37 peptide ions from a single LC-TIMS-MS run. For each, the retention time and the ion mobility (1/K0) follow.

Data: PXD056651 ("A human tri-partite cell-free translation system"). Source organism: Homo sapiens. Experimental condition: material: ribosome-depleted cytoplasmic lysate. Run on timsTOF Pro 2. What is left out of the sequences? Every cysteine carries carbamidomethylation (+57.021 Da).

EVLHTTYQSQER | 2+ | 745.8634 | 20.2 min | 0.985
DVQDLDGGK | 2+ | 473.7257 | 20.0 min | 0.802
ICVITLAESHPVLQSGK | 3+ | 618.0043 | 71.9 min | 0.920
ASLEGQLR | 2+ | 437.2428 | 27.3 min | 0.781
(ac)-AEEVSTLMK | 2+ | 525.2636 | 74.8 min | 0.848
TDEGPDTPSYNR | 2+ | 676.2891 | 21.6 min | 0.917
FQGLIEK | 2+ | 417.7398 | 39.8 min | 0.776
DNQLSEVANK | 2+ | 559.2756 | 27.1 min | 0.848
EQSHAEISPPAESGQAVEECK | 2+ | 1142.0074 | 35.1 min | 1.194
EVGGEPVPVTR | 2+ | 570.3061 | 36.1 min | 0.865
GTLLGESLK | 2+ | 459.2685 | 49.7 min | 0.805
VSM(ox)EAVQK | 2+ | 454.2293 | 9.9 min | 0.769
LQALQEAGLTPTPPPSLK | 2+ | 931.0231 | 75.7 min | 1.142
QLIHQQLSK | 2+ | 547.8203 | 34.3 min | 0.888
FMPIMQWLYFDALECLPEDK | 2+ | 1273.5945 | 105.8 min | 1.320
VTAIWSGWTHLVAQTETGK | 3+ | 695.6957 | 91.8 min | 0.870
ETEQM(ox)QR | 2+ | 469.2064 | 2.4 min | 0.782
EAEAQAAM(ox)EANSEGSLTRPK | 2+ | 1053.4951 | 28.5 min | 1.280
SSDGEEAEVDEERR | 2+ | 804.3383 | 14.1 min | 0.992
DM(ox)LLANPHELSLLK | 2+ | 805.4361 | 77.3 min | 1.115
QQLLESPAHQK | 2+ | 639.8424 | 21.5 min | 0.926
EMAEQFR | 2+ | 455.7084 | 25.5 min | 0.793
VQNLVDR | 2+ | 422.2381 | 20.8 min | 0.760
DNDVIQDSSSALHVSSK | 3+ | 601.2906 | 49.7 min | 0.868
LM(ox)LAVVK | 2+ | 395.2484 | 50.5 min | 0.810
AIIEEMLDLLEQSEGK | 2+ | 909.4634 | 105.3 min | 1.139
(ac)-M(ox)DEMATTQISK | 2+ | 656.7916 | 44.3 min | 0.952
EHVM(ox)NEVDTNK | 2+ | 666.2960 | 9.7 min | 0.906
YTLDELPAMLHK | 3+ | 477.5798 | 76.1 min | 0.767
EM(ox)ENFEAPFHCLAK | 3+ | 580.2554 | 61.3 min | 0.861
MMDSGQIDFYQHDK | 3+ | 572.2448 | 51.2 min | 0.861
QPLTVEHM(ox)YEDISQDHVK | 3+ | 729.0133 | 43.6 min | 0.945
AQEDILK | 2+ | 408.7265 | 25.7 min | 0.757
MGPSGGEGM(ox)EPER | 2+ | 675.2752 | 17.5 min | 0.910
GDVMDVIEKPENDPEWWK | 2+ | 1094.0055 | 84.6 min | 1.189
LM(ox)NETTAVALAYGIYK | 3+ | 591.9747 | 80.7 min | 0.885
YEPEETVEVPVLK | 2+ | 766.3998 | 73.0 min | 1.019